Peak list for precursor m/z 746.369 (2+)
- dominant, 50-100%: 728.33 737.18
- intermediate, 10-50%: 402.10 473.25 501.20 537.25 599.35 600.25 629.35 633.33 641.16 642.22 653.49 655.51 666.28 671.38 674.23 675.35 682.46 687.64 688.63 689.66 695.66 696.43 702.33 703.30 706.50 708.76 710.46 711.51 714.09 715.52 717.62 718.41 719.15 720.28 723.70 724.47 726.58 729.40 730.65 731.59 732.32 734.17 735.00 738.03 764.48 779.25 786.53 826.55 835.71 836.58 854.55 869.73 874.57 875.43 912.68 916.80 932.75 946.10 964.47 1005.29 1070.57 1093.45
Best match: TPSIENALEDFQK (99%)
Modified residues: none
Formula: C65H102N16O24
Monoisotopic mass: 1490.7253 Da
Intensity explained: 17%
Cleavages seen: 6 of 12
Measured neutral mass: 1490.723 Da
Residues whose order the peaks leave open: T1-I4, N6-A7, F11-K13
Marked peaks:
537.25  y4
666.28  y5
779.25  y6
964.47  y8
1093.45  y9
826.55  b8
1070.57  b10
737.18  precursor-H2O++

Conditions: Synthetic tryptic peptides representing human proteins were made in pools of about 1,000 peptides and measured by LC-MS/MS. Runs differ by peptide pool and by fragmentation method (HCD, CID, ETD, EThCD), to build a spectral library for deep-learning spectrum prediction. Recorded for this sample: run type: standard; material: synthetic tryptic peptide pool. Acquisition: CID on Orbitrap Fusion ETD. Fragment tolerance: 0.5 m/z. Material: synthetic peptides.